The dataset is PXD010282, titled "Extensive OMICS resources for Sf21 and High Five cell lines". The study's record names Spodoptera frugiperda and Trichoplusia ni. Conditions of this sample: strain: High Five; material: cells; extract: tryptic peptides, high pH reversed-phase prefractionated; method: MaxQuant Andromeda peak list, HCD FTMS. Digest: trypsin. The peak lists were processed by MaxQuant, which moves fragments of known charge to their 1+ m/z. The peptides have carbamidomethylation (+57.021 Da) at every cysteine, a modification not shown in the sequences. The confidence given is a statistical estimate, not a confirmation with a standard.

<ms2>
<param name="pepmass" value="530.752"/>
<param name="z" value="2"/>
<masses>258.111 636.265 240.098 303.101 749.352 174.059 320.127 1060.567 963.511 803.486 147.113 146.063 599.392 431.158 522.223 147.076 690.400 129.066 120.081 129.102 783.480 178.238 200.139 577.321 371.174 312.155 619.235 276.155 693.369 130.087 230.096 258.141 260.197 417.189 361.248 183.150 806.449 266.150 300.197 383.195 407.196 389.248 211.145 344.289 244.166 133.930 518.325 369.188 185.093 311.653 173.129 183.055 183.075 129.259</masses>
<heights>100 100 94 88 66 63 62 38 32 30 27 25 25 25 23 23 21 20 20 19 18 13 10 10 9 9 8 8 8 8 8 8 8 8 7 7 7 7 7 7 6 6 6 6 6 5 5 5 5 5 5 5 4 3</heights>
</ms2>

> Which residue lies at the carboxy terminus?
Lysine, symbol K.

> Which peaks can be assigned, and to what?
y1 (147.113), y2 (276.155), y3 (407.196), y4 (522.223), y5 (636.265), y6 (749.352), b3 (312.155), y1-H2O (129.102), y1-NH3 (130.087), y2-H2O (258.141), y5-NH3 (619.235)

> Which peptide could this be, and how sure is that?
(pyro)-QSILNDMEK (confidence 0.99)

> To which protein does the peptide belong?
Mid1-interacting protein 1A (LOC118276192, A0A9R0DEP5, Spodoptera frugiperda), residues 32 to 40; number of other genes with the same peptide: 2.